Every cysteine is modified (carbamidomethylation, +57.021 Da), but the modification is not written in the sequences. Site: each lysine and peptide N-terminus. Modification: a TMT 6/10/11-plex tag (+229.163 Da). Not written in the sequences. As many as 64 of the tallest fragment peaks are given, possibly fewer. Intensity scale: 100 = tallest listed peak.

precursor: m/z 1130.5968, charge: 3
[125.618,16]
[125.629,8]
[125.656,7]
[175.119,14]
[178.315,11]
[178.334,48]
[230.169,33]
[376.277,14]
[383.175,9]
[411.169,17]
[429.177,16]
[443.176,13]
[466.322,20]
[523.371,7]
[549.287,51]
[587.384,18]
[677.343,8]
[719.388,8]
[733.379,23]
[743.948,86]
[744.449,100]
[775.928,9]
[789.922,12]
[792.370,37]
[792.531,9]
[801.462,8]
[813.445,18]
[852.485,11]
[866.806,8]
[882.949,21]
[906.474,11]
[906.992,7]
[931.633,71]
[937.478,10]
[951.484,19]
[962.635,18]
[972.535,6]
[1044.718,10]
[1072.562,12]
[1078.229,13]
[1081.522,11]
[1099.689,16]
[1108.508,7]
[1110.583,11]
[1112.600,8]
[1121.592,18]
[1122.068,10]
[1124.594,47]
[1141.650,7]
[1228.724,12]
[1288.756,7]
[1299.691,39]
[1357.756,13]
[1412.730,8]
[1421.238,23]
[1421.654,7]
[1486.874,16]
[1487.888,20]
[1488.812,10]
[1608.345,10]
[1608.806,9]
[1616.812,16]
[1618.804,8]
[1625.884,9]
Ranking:
* GFDQDMANKIGEHMEEHGIKFIR | 99%
Precursor mass error: +1.7 ppm | Share of listed intensity explained: 42% | Bond coverage: 14 of 22 | Source protein: Thioredoxin reductase 1, cytoplasmic (TXNRD1, Q16881) | Organism: Homo sapiens | Precursor neutral mass: 3388.769 Da | Order not shown by the fragments: G1-D3, M6-N8, G11-E12, G18-I19, K20-I22
Ions assigned:
[125.618,16] none
[125.629,8] none
[125.656,7] none
[175.119,14] y1+
[178.315,11] none
[178.334,48] none
[230.169,33] intact tag
[376.277,14] none
[383.175,9] none
[411.169,17] none
[429.177,16] none
[443.176,13] none
[466.322,20] none
[523.371,7] none
[549.287,51] b3+
[587.384,18] none
[677.343,8] b4+
[719.388,8] none
[733.379,23] b9++
[743.948,86] none
[744.449,100] none
[775.928,9] none
[789.922,12] b10++
[792.370,37] b5+
[792.531,9] y4+
[801.462,8] none
[813.445,18] y11++
[852.485,11] none
[866.806,8] none
[882.949,21] b12++
[906.474,11] y13++
[906.992,7] none
[931.633,71] none
[937.478,10] none
[951.484,19] b13++
[962.635,18] y6+
[972.535,6] none
[1044.718,10] none
[1072.562,12] none
[1078.229,13] none
[1081.522,11] b15++
[1099.689,16] y7+
[1108.508,7] b8+
[1110.583,11] none
[1112.600,8] none
[1121.592,18] none
[1122.068,10] none
[1124.594,47] precursor-H2O+++
[1141.650,7] y15++
[1228.724,12] y8+
[1288.756,7] none
[1299.691,39] y18++
[1357.756,13] y9+
[1412.730,8] y20-NH3++
[1421.238,23] y20++
[1421.654,7] none
[1486.874,16] none
[1487.888,20] none
[1488.812,10] y10+
[1608.345,10] b22++
[1608.806,9] none
[1616.812,16] none
[1618.804,8] b11-NH3+
[1625.884,9] y11+

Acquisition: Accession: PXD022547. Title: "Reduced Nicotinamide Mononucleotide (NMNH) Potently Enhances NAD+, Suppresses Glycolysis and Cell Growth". Source species: Homo sapiens. The sample: material: cultured cells. The enzyme used for digestion was trypsin. These are HCD spectra acquired on Orbitrap Fusion Lumos.